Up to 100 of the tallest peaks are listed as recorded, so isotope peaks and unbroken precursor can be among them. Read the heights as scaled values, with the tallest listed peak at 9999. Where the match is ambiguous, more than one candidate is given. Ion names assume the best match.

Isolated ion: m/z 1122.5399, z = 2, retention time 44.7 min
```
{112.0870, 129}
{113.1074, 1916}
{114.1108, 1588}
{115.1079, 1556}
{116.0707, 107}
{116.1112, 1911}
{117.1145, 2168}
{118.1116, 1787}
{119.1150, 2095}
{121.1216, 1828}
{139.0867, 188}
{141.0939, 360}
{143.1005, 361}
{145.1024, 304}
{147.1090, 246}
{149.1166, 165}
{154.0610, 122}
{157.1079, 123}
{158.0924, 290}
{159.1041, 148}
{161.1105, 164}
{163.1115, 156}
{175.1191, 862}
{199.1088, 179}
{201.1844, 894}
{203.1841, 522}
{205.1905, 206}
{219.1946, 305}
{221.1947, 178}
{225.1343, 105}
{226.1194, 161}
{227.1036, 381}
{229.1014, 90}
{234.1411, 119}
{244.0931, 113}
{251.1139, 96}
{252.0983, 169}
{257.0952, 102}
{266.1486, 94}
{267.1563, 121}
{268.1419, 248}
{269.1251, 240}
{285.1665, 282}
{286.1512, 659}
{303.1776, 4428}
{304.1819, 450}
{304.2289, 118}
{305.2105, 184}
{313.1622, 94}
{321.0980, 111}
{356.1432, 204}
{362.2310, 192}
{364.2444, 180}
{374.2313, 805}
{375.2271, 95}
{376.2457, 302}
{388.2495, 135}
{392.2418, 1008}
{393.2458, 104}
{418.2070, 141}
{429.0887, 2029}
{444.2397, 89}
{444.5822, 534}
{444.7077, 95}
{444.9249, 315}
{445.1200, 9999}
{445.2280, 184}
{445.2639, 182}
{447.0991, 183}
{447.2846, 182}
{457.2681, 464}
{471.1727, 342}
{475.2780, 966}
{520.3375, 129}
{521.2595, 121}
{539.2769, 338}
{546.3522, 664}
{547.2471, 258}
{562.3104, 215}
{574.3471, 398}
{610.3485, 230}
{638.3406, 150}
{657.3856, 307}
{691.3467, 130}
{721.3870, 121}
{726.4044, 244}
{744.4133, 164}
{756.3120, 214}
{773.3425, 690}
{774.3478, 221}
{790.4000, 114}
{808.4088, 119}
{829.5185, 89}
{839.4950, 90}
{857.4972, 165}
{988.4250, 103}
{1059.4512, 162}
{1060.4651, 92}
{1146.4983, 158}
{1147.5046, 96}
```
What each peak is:
175.12,y1 +R
303.18,y2 +Q
418.21,y3 +D
547.25,y4 +E
773.34,y6 +PE
988.43,y8 +NT
1059.45,y9 +A
1146.50,y10 +S
392.24,b1 +(itraq8)-S
539.28,b2 +M(ox)
638.34,b3 +V
157.11,y1-H2O
158.09,y1-NH3
285.17,y2-H2O
286.15,y2-NH3
756.31,y6-NH3
475.28,b2-CH4SO
521.26,b2-H2O
574.35,b3-CH4SO
721.39,b4-CH4SO
808.41,b5-CH4SO
364.24,a1
610.35,a3
356.14,internal PEE
471.17,internal PEED
112.09,immonium R-NH3
305.21,tag ion
113.11,reporter ion
114.11,reporter ion
115.11,reporter ion
116.11,reporter ion
117.11,reporter ion
118.11,reporter ion
119.12,reporter ion
121.12,reporter ion
304.18,y2 13C
393.25,b1 13C
774.35,y6 13C
1060.47,y9 13C
1147.50,y10 13C
Ranked matches:
1. (itraq8)-SM(ox)VM(ox)SLLSANTPEEDQR, probability 99%
PTMs: an iTRAQ 8-plex tag on the N-terminus, oxidation on M2 and oxidation on M4 | Mass error: -2.9 ppm | Explained intensity: 53% | Cleavages seen: 11 of 16 | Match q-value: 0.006 | Protein: Nonsense-mediated mRNA decay factor SMG9 (Smg9, Q5PQS6) | Measured neutral mass: 2243.065 Da | Residues whose order the peaks leave open: M4-L7, N10-T11, P12-E13

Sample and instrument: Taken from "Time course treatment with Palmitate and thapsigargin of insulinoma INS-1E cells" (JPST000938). Organism: Rattus rattus. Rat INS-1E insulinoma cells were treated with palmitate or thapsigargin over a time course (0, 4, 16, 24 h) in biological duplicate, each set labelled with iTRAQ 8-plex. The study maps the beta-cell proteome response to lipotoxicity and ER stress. Sample details: material: INS-1E insulinoma cells; strain: INS-1E. Digestion protease: trypsin. Which instrument and fragmentation? LTQ Orbitrap Velos and HCD.